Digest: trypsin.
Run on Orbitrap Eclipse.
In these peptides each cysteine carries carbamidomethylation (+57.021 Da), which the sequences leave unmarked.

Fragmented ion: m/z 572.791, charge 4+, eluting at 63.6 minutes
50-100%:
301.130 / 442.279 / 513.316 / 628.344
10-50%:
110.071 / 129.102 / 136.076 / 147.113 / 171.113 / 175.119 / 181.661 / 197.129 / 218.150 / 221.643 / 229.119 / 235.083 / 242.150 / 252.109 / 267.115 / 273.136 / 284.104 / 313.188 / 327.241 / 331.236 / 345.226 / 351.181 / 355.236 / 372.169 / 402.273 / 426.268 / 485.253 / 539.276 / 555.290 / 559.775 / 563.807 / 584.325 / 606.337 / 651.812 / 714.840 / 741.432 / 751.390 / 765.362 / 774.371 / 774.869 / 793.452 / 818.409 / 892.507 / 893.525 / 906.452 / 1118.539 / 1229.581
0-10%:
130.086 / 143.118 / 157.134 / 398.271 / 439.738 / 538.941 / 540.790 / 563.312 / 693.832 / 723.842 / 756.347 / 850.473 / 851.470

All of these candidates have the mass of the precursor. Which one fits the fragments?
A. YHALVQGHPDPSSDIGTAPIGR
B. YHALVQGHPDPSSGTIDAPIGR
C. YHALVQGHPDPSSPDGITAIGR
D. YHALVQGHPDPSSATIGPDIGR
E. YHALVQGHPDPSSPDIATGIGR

B

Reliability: firm
Peak assignments:
110.07	immonium H
136.08	immonium Y
143.12	int IG-28
171.11	int IG
175.12	y1
221.64	y4^2+
229.12	int ID
273.14	a2
301.13	b2
345.23	y3
372.17	b3
442.28	y4
485.25	b4
513.32	y5
559.78	b10^2+
584.33	b5
628.34	y6
651.81	b12^2+
714.84	b14-18^2+
723.84	b14^2+
741.43	y7
751.39	b7-18
765.36	b15-18^2+
774.37	b15^2+
774.87	b15^2+ iso1
906.45	b8
1118.54	b10